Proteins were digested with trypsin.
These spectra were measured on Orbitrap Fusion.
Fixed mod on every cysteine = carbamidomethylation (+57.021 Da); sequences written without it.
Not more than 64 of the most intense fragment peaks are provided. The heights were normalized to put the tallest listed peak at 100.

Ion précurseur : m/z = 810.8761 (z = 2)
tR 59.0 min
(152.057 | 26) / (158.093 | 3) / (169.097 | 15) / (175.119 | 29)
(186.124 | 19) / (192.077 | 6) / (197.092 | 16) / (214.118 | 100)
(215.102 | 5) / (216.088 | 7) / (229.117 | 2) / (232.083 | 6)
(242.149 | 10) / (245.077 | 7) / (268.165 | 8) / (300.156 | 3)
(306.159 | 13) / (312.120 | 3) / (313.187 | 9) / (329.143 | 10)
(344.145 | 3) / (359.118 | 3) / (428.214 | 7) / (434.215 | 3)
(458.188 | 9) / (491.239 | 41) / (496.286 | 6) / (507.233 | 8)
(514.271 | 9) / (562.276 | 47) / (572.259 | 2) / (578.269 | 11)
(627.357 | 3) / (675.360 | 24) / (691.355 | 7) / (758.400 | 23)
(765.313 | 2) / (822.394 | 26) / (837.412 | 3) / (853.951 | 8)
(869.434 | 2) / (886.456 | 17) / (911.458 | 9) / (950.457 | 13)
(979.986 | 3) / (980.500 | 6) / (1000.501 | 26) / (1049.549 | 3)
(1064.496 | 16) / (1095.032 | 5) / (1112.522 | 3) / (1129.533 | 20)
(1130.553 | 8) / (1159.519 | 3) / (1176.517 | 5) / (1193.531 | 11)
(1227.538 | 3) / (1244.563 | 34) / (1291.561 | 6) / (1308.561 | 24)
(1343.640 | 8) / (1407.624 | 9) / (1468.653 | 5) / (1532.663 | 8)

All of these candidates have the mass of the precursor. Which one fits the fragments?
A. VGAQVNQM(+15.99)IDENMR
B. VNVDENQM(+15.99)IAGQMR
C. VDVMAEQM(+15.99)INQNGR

Result: B, VNVDENQM(+15.99)IAGQMR. Matched b and y ions by option: 2 for A, 15 for B and 2 for C.

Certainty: 99%
Annotated peaks:
- 175.119: y1
- 306.159: y2
- 434.215: y3
- 491.239: y4
- 562.276: y5
- 675.360: y6
- 822.394: y7
- 950.457: y8
- 1064.496: y9
- 1193.531: y10
- 1308.561: y11
- 1407.624: y12
- 214.118: b2
- 313.187: b3
- 428.214: b4
- 158.093: y1-NH3
- 758.400: y7-CH4SO
- 886.456: y8-CH4SO
- 1000.501: y9-CH4SO
- 1129.533: y10-CH4SO
- 1176.517: y10-NH3
- 1244.563: y11-CH4SO
- 1343.640: y12-CH4SO
- 197.092: b2-NH3
- 186.124: a2
- 215.102: int(VD)
- 242.149: int(IAG)
- 245.077: int(DE)
- 329.143: int(NVD)
- 344.145: int(VDE)
- 359.118: int(DEN)
- 458.188: int(NVDE)